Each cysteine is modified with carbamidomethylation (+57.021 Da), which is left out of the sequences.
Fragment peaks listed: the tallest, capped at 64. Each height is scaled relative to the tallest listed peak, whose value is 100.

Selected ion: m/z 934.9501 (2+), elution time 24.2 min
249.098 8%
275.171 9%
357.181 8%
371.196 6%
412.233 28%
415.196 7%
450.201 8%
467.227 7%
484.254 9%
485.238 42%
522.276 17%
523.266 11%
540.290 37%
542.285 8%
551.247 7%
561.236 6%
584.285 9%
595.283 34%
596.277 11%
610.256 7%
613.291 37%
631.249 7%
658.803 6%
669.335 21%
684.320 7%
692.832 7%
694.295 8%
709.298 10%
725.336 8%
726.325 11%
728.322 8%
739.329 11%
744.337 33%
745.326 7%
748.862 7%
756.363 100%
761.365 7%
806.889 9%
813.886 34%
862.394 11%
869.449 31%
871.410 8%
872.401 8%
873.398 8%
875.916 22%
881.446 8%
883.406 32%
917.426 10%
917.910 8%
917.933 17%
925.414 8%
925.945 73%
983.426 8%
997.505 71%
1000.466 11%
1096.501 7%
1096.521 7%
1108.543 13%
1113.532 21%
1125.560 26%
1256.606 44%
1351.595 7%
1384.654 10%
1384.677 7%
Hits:
1) ELNQQMQQISEQHQK (prob. 99%)
Mods: none | Chemical formula: C76H125N25O28S | Precursor mass error: +0.5 ppm | Observed mass: 1867.886 Da | Order not shown by the fragments: E1-L2, Q14-K15
Assigned peaks:
* 275.17 = y2
* 412.23 = y3
* 540.29 = y4
* 669.34 = y5
* 756.36 = y6
* 869.45 = y7
* 997.51 = y8
* 1125.56 = y9
* 1256.61 = y10
* 1384.65 = y11
* 692.83 = y11^2
* 813.89 = y13^2
* 357.18 = b3
* 485.24 = b4
* 613.29 = b5
* 744.34 = b6
* 872.40 = b7
* 1000.47 = b8
* 1113.53 = b9
* 522.28 = y4-H2O
* 523.27 = y4-NH3
* 739.33 = y6-NH3
* 1108.54 = y9-NH3
* 684.32 = y11-NH3^2
* 467.23 = b4-H2O
* 595.28 = b5-H2O
* 596.28 = b5-NH3
* 726.33 = b6-H2O
* 983.43 = b8-NH3
* 1096.50 = b9-NH3
* 925.95 = prec-H2O^2
* 484.25 = int. LNQQ
* 873.40 = b7+i

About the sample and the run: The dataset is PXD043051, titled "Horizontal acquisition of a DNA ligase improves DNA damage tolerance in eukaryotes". The sample originates from Adineta vaga. The sample: material: whole animal soluble protein extract. The sample was digested using trypsin. Instrument: timsTOF Pro.